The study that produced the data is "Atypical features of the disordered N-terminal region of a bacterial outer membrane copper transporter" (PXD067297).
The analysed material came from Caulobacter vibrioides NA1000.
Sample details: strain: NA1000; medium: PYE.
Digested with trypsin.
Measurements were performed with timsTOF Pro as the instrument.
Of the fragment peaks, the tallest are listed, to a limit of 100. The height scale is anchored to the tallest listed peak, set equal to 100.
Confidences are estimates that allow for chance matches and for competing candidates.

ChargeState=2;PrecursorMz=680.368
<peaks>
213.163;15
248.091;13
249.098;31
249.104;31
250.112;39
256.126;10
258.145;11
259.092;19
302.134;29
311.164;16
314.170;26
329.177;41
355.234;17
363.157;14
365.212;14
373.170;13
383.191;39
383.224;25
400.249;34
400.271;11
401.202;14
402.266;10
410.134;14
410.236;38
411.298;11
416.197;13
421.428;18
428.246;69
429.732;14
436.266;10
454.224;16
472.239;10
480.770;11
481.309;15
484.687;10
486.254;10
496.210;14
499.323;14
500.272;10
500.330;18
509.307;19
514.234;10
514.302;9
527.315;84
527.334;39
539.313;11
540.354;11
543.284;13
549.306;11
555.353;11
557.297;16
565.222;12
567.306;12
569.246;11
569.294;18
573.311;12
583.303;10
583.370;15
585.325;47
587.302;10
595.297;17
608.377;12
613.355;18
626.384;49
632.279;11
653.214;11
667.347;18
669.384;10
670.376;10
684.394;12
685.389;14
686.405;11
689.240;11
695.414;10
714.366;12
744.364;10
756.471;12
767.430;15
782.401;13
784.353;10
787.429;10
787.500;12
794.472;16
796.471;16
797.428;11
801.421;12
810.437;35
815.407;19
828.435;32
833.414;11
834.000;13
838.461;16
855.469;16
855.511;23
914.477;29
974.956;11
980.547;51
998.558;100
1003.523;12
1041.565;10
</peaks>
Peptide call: AGSLVVVDSVALTE [0.99]
Mods: none | Monoisotopic mass: 1358.7293 Da | Neutral mass: 1358.721 Da
Marked peaks:
249.104: y2
311.164: b4-H2O
314.170: int(VVD)
329.177: b4
373.170: int(DSVA)
400.249: a5
410.236: b5-H2O
428.246: b5
509.307: b6-H2O
527.315: b6
608.377: b7-H2O
626.384: b7
810.437: b9-H2O
815.407: y8-H2O
828.435: b9
833.414: y8
914.477: y9-H2O
980.547: b11-H2O
998.558: b11